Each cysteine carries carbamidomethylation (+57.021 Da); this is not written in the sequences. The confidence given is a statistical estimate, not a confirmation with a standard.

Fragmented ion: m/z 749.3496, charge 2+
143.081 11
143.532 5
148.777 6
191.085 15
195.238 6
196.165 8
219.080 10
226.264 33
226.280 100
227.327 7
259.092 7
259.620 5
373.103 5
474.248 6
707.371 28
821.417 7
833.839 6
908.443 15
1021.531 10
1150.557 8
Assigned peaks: 191.09: a(2) | 219.08: b(2) | 707.37: y(7) | 821.42: y(8) | 908.44: y(9) | 1021.53: y(10)
Peptide candidates:
1. SMEELSNPAYSAAK | 90%
Modifications: none
Calculated monoisotopic mass: 1496.6817 Da
Cleavages seen: 5 of 13
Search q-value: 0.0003
Protein's organism: Chlamydomonas reinhardtii
Measured neutral mass: 1496.685 Da
Stretches of unproven order: S1-M2, P8-K14

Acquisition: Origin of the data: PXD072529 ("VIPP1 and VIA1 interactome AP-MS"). Organisms in this study: Synechocystis sp. PCC 6803 and Chlamydomonas reinhardtii. Conditions of this sample: extract: co-immunoprecipitation eluate, in-gel trypsin digest. The proteins were cleaved with trypsin. Note that fragmentation was by HCD.